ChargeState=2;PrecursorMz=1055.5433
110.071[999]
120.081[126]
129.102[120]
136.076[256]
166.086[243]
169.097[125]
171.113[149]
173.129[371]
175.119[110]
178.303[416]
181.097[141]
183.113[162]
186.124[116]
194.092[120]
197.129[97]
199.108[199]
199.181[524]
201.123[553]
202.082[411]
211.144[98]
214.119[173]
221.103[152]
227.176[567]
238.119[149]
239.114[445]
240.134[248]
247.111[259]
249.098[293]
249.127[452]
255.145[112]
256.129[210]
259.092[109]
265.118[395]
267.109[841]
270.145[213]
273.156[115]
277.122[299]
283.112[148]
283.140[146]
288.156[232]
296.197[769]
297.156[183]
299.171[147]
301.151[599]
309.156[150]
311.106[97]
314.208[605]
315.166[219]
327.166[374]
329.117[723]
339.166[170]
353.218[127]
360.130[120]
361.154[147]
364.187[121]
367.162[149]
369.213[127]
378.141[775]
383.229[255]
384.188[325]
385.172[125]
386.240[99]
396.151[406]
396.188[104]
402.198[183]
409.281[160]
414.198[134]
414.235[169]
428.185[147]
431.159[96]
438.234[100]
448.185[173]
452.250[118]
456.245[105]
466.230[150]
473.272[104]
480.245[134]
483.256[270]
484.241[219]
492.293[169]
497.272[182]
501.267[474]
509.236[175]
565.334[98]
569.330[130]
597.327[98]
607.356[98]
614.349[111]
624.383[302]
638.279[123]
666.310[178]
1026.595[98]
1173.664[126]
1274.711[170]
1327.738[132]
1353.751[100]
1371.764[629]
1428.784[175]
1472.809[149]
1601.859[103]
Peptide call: HEELETPTFTTSIPAAIRP
ID confidence: secure
Mass error: -1.0 ppm | Bond coverage: 9 of 18 | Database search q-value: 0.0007 | Source protein: CLIC N-terminal domain-containing protein (O3P69_008440, A0AAW0SLK4) | Residues: 306-324 | Stretches of unproven order: H1-E2, T10-I13, P14-P19
Labelled peaks:
mz,ion
624.383,y6
1026.595,y10
1173.664,y11
1274.711,y12
1371.764,y13
1472.809,y14
1601.859,y15
267.109,b2
396.151,b3
509.236,b4
638.279,b5
255.145,y2-NH3
607.356,y6-NH3
1353.751,y13-H2O
249.098,b2-H2O
378.141,b3-H2O
239.114,a2
240.134,internal PAA
353.218,internal IPAA
369.213,internal SIPA
110.071,Imm-H
120.081,Imm-F

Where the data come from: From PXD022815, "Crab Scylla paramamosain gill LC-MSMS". In terms of species, the sample is from Scylla paramamosain. Proteolysis: trypsin. Fragmentation was carried out by HCD, with Orbitrap Fusion Lumos as the instrument.